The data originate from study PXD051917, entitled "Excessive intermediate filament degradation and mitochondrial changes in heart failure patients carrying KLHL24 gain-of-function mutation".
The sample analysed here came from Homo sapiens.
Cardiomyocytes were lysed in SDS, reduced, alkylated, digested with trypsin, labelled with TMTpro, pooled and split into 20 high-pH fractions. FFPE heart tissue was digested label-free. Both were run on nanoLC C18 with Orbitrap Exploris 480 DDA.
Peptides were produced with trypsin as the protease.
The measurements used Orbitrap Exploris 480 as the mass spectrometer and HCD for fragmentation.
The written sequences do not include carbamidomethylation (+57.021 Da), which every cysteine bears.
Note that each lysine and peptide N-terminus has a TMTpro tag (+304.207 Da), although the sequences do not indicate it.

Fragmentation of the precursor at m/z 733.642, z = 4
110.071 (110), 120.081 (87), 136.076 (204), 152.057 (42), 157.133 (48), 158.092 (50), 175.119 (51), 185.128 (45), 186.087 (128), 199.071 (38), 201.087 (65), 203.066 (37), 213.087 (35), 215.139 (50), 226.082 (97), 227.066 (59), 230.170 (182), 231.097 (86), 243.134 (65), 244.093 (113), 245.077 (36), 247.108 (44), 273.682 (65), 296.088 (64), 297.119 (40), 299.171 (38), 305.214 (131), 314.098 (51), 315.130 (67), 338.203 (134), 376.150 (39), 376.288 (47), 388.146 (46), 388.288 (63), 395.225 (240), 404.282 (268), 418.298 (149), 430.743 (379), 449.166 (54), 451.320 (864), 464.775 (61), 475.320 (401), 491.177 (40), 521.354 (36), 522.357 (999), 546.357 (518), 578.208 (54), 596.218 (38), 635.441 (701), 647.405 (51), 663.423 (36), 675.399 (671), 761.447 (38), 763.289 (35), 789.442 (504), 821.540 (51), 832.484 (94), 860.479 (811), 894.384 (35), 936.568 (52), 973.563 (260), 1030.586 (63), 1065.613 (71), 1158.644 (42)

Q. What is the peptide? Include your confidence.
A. VAAENAIGQSDYTEIEDSVLAK
Match confidence: 99%

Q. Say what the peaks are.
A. 136.076 = imm(Y), 157.133 = int AI-28, 158.092 = int NA-28, 185.128 = int AI, 186.087 = int NA, 201.087 = int AE, 203.066 = int SD, 213.087 = int TE-18, 215.139 = int EI-28, 226.082 = int EN-18, 227.066 = int ED-18, 231.097 = int TE, 243.134 = int EI, 244.093 = int EN, 245.077 = int ED, 297.119 = int AEN-18, 299.171 = int NAI, 305.214 = cleaved tag, 315.130 = int AEN, 376.288 = a1, 388.146 = int GQSD, 404.282 = b1, 451.320 = y1, 475.320 = b2, 522.357 = y2, 546.357 = b3, 635.441 = y3, 647.405 = a4, 675.399 = b4, 761.447 = a5, 789.442 = b5, 821.540 = y5, 832.484 = a6, 860.479 = b6, 936.568 = y6, 973.563 = b7, 1030.586 = b8, 1065.613 = y7, 1158.644 = b9

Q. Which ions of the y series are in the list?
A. y1, y2, y3, y5, y6 and y7.